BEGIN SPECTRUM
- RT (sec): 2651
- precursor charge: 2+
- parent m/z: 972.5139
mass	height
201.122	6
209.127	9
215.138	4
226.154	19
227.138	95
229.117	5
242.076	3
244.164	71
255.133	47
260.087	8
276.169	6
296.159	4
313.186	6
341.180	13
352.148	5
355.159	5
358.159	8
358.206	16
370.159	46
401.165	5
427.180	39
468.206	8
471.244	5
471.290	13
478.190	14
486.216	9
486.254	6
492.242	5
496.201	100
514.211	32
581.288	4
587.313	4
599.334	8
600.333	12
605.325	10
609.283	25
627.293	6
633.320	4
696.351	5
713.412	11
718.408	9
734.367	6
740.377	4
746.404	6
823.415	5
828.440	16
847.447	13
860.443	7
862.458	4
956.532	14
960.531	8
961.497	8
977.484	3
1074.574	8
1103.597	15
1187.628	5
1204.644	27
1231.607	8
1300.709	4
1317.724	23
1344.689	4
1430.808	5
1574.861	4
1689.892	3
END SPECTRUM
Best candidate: (+26.02)-DLDGSILTFKDIELNPK (confidence 0.90)
Modified residues: an acetaldehyde adduct on the N-terminus
Monoisotopic mass: 1943.0252 Da
Precursor mass error: -6.1 ppm
Bonds covered: 14 of 16
Measured neutral mass: 1943.013 Da
Stretches of unproven order: D1-L2, P16-K17
Identified fragments: 244.164 [y2+], 358.206 [y3+], 471.290 [y4+], 600.333 [y5+], 713.412 [y6+], 828.440 [y7+], 956.532 [y8+], 1103.597 [y9+], 1204.644 [y10+], 1317.724 [y11+], 1430.808 [y12+], 1574.861 [y14+], 1689.892 [y15+], 255.133 [b2+], 370.159 [b3+], 427.180 [b4+], 514.211 [b5+], 627.293 [b6+], 740.377 [b7+], 1231.607 [b11+], 1344.689 [b12+], 226.154 [y2-H2O+], 341.180 [y3-NH3+], 1187.628 [y10-NH3+], 1300.709 [y11-NH3+], 352.148 [b3-H2O+], 496.201 [b5-H2O+], 609.283 [b6-H2O+], 823.415 [b8-H2O+], 227.138 [a2+], 486.216 [a5+], 201.122 [internal SI], 215.138 [internal LT], 229.117 [internal LD], 242.076 [internal DGS-H2O], 260.087 [internal DGS], 276.169 [internal FK], 358.159 [internal DIE], 471.244 [internal DIEL], 486.254 [internal KDIE], 492.242 [internal TFKD]

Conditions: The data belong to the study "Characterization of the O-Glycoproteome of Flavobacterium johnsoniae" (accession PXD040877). The origin of the sample is Flavobacterium johnsoniae UW101. Recorded for this sample: strain: UW101; material: soluble fraction; extract: SDS-PAGE gel bands, trypsin digest. Digestion was done with trypsin. The mass spectrometer was Orbitrap Fusion Lumos.